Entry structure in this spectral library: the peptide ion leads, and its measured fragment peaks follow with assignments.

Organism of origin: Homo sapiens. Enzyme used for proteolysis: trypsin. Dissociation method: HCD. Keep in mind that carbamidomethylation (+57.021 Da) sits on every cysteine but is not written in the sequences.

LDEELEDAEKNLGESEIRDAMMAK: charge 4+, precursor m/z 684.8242
129.103; 41 = y1-H2O | 130.087; 18 = y1-NH3 | 147.113; 23 = y1 |
183.113; 52 | 200.140; 11 = y2-H2O | 201.124; 42 = a2 |
215.140; 14 = internal EL-CO | 217.083; 18 = internal ES | 218.151; 24 = y2 |
229.119; 46 = b2 | 232.141; 30 | 241.083; 10 = internal EE-H2O |
243.134; 16 = internal EL | 245.078; 33 = internal DE | 259.093; 19 = internal EE |
349.191; 12 = y3 | 354.168; 11 | 358.162; 17 = b3 |
374.121; 27 = internal DEE | 468.246; 21 = y8++ | 474.269; 100 |
487.205; 12 = b4 | 551.270; 19 = y5 | 576.282; 14 = y10++ |
669.318; 36 = y12++ | 669.989; 10 = y18+++ | 707.333; 10 |
725.857; 12 = y13++ | 750.698; 18 = y20+++ | 782.879; 26 = y14++ |
830.728; 12 | 837.062; 17 | 846.926; 20 = y15++ |
875.071; 10 = y23+++ | 875.406; 23 = y23+++ isotope | 946.967; 13 = y17++ |
1004.482; 19 = y18++ | 1060.495; 11 = y19-NH3++ | 1069.004; 14 = y19++ |
1337.628; 11 = y12
Confidence: almost certain, 99%